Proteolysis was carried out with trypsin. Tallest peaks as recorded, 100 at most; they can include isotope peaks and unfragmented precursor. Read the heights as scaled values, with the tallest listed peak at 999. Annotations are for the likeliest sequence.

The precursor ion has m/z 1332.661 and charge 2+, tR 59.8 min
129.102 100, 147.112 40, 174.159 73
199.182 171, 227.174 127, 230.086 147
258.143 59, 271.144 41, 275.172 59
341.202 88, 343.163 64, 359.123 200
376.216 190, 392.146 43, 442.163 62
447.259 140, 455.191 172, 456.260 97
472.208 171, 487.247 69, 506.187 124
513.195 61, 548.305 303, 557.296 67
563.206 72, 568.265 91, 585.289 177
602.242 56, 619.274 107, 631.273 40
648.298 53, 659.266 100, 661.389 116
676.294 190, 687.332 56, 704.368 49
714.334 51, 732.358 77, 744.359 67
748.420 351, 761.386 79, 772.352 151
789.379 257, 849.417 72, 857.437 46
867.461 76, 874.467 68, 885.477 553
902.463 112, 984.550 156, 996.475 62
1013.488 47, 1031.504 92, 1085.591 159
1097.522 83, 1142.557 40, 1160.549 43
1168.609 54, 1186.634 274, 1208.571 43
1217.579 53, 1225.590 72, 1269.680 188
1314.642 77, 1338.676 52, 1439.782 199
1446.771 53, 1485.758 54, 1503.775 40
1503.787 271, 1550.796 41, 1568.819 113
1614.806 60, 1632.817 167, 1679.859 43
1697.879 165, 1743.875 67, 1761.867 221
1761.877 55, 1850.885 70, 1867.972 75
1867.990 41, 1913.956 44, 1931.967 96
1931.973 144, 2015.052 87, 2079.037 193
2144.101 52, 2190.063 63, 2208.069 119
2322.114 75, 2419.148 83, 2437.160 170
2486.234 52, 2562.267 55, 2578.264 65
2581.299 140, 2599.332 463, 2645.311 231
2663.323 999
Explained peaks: 147.112 y1 +K, 275.172 y2 +Q, 376.216 y3 +T, 447.259 y4 +A, 548.305 y5 +T, 661.389 y6 +I, 748.420 y7 +S, 885.477 y8 +H, 984.550 y9 +V, 1085.591 y10 +T, 1186.634 y11 +T, 1446.771 y13 +LM[Oxidation], 1503.787 y14 +G, 1632.817 y15 +E, 1761.867 y16 +E, 1931.973 y18 +GI, 2079.037 y19 +F, 2208.069 y20 +E, 2437.160 y22 +ND, 227.174 b2 +II, 585.289 b5 +NDE, 732.358 b6 +F, 789.379 b7 +G, 902.463 b8 +I, 1031.504 b9 +E, 1160.549 b10 +E, 1217.579 b11 +G, 129.102 y1-H2O, 258.143 y2-NH3, 867.461 y8-H2O, 1269.680 y12-CH4SO, 1439.782 y14-CH4SO, 1485.758 y14-H2O, 1568.819 y15-CH4SO, 1614.806 y15-H2O, 1697.879 y16-CH4SO, 1743.875 y16-H2O, 1867.972 y18-CH4SO, 1913.956 y18-H2O, 2015.052 y19-CH4SO, 2144.101 y20-CH4SO, 2190.063 y20-H2O, 2419.148 y22-H2O, 2486.234 y23-CH4SO, 568.265 b5-NH3, 772.352 b7-NH3, 1013.488 b9-H2O, 199.182 a2, 557.296 a5, 761.386 a7, 874.467 a8, 2663.323 prec, 343.163 internal IND, 359.123 internal NDE, 392.146 internal DEF, 506.187 internal NDEF
Best candidate: IINDEFGIEEGLM[Oxidation]TTVHSITATQK via the M+1 peak
Assignment confidence: 99%
Also possible: none found
Molecular formula: C115H187N29O41S; Monoisotopic mass: 2662.3160 Da; Bond coverage: 20 of 23; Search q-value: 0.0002; Observed mass: 2663.307 Da (M+1 peak); Order taken from the database: N3-D4, L12-M13